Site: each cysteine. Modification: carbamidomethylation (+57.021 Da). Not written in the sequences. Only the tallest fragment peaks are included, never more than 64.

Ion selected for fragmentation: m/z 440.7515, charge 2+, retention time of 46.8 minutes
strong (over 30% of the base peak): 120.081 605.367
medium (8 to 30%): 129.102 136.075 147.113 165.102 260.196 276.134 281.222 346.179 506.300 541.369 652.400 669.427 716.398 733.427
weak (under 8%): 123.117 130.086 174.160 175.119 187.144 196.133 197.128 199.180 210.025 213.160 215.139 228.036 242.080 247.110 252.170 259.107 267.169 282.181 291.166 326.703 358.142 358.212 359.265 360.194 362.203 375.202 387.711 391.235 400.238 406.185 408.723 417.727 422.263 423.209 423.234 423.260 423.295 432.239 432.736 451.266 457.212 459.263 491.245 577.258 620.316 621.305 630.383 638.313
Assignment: FQVM(ox)VLK
How sure: 0.99
Not ruled out: none
Modified residues: oxidation on M4
Chemical formula: C41H69N9O10S
Monoisotopic mass: 879.4888 Da
Backbone bonds with an ion: 6 of 6
From protein: Large ribosomal subunit protein eL14 (RPL14, A0A1D8PFL9)
Residues: 111-117
Residues the ladder does not order: none
Peaks accounted for: 147.113 = y(1) +K, 260.196 = y(2) +L, 359.265 = y(3) +V, 506.300 = y(4) +M(ox), 605.367 = y(5) +V, 733.427 = y(6) +Q, 276.134 = b(2) +FQ, 375.202 = b(3) +V, 621.305 = b(5) +M(ox)V, 129.102 = y(1)-H2O, 130.086 = y(1)-NH3, 541.369 = y(5)-CH4SO, 669.427 = y(6)-CH4SO, 716.398 = y(6)-NH3, 259.107 = b(2)-NH3, 432.239 = precursor-NH3 2+, 213.160 = int VL, 247.110 = int VM(ox), 346.179 = int VM(ox)V, 360.194 = int M(ox)VL, 459.263 = int VM(ox)VL, 120.081 = Imm-F

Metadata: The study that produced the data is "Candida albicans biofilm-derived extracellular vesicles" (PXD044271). The specimen is from Candida albicans. The sample: strain: SC5314; material: biofilm-derived extracellular vesicles; medium: RPMI 1640 with HEPES; time: 48 h biofilm growth. Peptides were generated by digestion with trypsin. Data were collected on Q Exactive HF.